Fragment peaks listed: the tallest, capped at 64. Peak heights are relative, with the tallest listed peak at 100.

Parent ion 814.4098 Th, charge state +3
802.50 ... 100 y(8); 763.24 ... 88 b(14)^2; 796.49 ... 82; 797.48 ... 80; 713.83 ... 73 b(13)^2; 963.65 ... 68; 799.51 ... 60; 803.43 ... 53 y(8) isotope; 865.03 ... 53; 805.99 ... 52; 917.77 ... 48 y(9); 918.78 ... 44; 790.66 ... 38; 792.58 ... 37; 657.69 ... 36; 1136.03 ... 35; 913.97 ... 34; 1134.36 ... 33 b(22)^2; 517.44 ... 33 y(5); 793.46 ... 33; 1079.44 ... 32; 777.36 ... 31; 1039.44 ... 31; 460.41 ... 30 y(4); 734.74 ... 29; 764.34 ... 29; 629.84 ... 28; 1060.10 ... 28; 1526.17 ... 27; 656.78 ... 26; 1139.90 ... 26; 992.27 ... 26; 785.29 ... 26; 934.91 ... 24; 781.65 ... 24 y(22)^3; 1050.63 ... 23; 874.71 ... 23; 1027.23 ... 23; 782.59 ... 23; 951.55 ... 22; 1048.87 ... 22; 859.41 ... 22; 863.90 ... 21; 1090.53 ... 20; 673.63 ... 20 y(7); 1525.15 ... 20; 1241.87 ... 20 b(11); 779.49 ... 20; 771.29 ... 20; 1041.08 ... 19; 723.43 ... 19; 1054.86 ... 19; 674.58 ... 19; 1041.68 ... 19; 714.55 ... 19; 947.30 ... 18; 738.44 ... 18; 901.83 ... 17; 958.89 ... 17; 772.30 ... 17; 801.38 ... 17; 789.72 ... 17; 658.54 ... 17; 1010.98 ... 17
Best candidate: [+42.0106]-GEGITEVDRLEALVDEGVGDVAR [very strong, 99%]
Mods: acetylation on the N-terminus
Molecular formula: C102H169N29O40
Error: -0.2 ppm
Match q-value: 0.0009
Residues whose order the peaks leave open: E2-E11, A12-L13, G17-V18, D20-A22

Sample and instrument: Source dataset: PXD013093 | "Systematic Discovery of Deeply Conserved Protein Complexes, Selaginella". organism=Selaginella moellendorffii. The sample: run type: fraction series; material: green tissue; extract: native protein extract, size exclusion chromatography; fraction: SEC fraction 04. The proteins were cleaved with trypsin. Instrument | Orbitrap Fusion Lumos. MS2 resolution: low (0.5 m/z tolerance).